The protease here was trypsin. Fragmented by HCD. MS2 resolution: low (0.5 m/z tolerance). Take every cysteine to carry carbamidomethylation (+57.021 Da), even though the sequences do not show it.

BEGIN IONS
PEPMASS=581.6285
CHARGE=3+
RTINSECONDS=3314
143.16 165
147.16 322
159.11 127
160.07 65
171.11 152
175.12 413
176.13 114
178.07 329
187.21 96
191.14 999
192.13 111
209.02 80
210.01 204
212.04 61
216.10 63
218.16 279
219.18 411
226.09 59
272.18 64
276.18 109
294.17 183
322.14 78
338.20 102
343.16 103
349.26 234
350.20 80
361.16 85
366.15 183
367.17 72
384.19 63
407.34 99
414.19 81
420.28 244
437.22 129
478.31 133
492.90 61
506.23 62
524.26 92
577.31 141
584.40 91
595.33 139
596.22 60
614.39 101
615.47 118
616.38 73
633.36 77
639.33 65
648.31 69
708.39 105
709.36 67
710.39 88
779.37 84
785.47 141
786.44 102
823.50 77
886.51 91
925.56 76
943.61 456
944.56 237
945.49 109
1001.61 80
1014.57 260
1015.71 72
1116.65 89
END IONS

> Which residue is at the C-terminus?
Lysine, symbol K.

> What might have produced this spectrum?
1. LGLTNQDEQEHALFK - 99%

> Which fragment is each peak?
143.16: a2, 147.16: y1, 171.11: b2, 276.18: y2-H2O, 294.17: y2, 407.34: y3, 437.22: y7 2+, 478.31: y4, 615.47: y5, 633.36: b11 2+, 1001.61: y8, 1116.65: y9

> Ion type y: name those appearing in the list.
y1, y2, y3, y4, y5, y7, y8 and y9.

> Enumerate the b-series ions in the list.
b2 and b11.